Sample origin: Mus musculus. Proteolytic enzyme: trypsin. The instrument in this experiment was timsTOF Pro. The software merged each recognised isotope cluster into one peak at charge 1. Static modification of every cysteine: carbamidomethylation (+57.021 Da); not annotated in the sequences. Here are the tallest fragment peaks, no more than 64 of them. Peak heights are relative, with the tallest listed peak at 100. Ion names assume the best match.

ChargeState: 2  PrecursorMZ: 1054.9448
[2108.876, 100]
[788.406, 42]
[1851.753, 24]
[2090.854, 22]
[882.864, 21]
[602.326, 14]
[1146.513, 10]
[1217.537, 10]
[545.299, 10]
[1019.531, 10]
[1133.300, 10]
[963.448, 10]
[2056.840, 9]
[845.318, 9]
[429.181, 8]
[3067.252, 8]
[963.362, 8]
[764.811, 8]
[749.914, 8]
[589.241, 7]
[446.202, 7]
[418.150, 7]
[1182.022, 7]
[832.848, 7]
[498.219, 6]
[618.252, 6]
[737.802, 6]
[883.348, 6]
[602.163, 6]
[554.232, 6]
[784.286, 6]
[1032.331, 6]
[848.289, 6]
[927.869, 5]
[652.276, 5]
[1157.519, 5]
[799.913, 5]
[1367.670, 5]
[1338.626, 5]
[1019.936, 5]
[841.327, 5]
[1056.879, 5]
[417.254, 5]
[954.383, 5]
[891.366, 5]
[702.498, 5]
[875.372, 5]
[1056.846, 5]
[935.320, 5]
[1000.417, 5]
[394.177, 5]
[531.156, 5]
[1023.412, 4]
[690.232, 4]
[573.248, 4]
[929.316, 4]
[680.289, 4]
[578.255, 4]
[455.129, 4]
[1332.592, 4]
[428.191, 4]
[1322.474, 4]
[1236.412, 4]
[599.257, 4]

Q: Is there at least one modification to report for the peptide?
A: No, none.

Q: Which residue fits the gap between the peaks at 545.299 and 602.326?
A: The match is glycine (G): gap 57.027, residue mass 57.021.

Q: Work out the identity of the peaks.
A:
428.191	b4-18
446.202	b4
545.299	y4
599.257	b6-18
602.326	y5
737.802	y13-18(2+)
788.406	y6
882.864	y16(2+)
963.362	b9
1146.513	y10
1217.537	y11
1332.592	y12
1851.753	y17
2108.876	precursor

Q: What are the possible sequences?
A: {"AWSTGNCDAGGDEWGQEIR": 0.99}

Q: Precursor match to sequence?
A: m/z (calc) = 1054.9400; error = +4.6 ppm.

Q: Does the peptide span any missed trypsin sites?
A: The peptide contains none.

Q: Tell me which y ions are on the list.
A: y4, y5, y6, y10, y11, y12, y16 and y17.

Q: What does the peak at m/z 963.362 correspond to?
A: That peak, m/z 963.362, is b9: the first 9 residues (AWSTGNCDA), charge 1+.